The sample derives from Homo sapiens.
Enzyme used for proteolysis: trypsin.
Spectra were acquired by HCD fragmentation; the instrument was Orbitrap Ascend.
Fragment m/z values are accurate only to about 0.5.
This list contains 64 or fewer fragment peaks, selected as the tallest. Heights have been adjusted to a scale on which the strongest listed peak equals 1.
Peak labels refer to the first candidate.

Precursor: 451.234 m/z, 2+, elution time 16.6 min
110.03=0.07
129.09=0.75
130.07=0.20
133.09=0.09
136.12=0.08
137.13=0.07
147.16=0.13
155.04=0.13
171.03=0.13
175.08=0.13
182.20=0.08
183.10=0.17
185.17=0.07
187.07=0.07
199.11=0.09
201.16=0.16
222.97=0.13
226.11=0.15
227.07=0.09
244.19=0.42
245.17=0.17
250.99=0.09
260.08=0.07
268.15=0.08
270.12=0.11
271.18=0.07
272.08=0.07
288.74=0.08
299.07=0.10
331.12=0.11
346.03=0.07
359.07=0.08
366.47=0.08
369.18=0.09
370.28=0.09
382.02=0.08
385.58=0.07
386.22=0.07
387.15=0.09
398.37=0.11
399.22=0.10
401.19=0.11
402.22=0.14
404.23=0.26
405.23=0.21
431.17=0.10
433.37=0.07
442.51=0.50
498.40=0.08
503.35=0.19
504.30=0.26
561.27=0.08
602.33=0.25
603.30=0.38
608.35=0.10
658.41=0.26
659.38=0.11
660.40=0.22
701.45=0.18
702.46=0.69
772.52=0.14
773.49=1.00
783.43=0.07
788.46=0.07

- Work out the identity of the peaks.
  m/z 147.16: y1
m/z 658.41: y6
m/z 773.49: y7
m/z 359.07: b3
m/z 129.09: y1-H2O
m/z 226.11: b2-H2O
m/z 331.12: a3
m/z 244.19: y2 or b2
m/z 442.51: precursor-H2O^2+
m/z 659.38: y6 iso1

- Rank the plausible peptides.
  KDDGELPK (prob. 95%)